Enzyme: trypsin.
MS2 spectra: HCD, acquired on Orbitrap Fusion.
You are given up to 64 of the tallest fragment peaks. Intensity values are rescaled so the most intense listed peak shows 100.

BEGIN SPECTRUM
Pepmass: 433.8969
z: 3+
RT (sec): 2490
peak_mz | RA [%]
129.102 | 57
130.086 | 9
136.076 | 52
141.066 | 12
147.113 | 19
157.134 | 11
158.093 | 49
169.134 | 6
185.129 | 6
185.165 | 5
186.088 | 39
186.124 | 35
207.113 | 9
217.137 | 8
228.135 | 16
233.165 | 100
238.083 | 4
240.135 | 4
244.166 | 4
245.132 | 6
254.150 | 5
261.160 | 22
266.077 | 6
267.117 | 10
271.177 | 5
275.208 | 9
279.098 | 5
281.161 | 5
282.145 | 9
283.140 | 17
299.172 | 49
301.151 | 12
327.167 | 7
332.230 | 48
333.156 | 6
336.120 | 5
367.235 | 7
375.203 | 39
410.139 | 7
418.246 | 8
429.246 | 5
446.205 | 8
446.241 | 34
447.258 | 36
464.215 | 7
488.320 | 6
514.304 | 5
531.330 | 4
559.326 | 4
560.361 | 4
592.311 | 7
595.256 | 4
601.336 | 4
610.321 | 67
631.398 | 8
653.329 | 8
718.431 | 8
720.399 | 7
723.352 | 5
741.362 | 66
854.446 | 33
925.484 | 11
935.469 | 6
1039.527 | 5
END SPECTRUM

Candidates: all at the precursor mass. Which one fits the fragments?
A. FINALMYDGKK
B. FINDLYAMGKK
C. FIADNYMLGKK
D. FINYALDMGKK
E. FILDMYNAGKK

Answer: A

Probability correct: 99%
Peak assignments: [(233.165, "a2"), (610.321, "y5"), (741.362, "y6"), (129.102, "y1-H2O"), (136.076, "immonium Y"), (158.093, "int NA-CO"), (299.172, "int INA"), (332.230, "y3"), (375.203, "b3"), (186.088, "int NA"), (447.258, "y4"), (186.124, "int GK"), (446.241, "b4"), (854.446, "y7"), (261.160, "b2"), (147.113, "y1"), (228.135, "int IN"), (301.151, "int DGK"), (925.484, "y8"), (157.134, "int AL-CO"), (130.086, "y1-NH3"), (275.208, "y2"), (217.137, "int LM-CO"), (418.246, "a4"), (464.215, "int YDGK"), (592.311, "y5-H2O"), (410.139, "int MYD"), (185.129, "int AL"), (245.132, "int LM"), (1039.527, "y9"), (279.098, "int YD"), (336.120, "int YDG"), (429.246, "y4-H2O"), (723.352, "y6-H2O"), (559.326, "b5"), (531.330, "a5")]